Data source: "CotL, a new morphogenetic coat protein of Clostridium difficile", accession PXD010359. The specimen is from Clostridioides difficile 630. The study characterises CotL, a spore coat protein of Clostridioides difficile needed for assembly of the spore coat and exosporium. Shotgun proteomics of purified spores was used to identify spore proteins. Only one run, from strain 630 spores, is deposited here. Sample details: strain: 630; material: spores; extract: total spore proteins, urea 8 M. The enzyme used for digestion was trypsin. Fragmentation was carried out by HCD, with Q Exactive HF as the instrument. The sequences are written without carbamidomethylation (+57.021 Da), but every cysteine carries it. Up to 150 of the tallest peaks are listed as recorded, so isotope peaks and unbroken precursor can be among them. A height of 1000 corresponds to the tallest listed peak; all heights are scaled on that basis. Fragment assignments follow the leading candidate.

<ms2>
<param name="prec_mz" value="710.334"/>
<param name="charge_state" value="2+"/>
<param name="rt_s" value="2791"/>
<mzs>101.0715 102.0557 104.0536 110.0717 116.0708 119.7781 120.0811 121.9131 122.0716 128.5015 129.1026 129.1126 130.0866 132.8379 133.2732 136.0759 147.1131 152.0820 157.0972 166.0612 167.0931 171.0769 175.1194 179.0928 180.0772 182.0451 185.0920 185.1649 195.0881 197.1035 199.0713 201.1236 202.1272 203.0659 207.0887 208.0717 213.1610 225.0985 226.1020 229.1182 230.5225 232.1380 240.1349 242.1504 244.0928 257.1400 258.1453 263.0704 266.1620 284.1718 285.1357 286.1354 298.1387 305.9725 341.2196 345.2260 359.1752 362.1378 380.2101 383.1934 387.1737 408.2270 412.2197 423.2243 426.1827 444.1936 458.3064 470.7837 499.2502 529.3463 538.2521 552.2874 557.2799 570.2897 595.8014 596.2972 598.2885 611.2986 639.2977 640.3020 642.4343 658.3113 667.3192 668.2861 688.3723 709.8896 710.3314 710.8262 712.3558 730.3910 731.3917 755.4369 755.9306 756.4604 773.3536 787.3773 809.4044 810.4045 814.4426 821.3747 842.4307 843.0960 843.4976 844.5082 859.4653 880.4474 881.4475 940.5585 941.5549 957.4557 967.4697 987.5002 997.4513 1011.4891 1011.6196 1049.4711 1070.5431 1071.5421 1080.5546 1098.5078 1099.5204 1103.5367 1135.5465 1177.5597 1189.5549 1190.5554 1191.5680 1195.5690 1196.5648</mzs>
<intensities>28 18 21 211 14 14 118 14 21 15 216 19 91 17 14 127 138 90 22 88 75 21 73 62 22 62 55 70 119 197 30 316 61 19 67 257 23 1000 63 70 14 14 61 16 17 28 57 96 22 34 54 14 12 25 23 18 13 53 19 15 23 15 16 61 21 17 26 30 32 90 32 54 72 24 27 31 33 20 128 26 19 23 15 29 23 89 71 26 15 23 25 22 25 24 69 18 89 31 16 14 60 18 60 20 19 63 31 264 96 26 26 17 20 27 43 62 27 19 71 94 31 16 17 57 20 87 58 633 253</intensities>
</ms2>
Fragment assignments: 102.06 [imm(E)], 104.05 [imm(M)], 110.07 [imm(H)], 120.08 [imm(F)], 129.10 [y1-H2O], 130.09 [y1-NH3], 147.11 [y1], 157.10 [int PS-CO], 185.09 [int PS], 197.10 [a2], 207.09 [b2-H2O], 225.10 [b2], 226.10 [b2+i], 242.15 [int AGI], 258.15 [y2-H2O], 387.17 [int PSMA], 423.22 [y3], 444.19 [int PSMAG], 538.25 [y4], 557.28 [int PSMAGI], 598.29 [y11^2], 639.30 [y5], 640.30 [y5+i], 658.31 [y12-NH3^2], 668.29 [b7], 710.33 [prec^2], 809.40 [y7], 810.40 [y7+i], 880.45 [y8], 881.45 [y8+i], 997.45 [b10], 1011.49 [y9], 1098.51 [y10], 1099.52 [y10+i], 1177.56 [y11-H2O], 1195.57 [y11], 1196.56 [y11+i]
Peptide: SHPSMAGITDFEK, probability 0.99
Modified residues: none | Molecular formula: C61H94N16O21S | Theoretical neutral mass: 1418.6500 Da | Protein: Delta-lactam-biosynthetic de-N-acteylase (CD630_14300, Q18BV2) | Species: Clostridioides difficile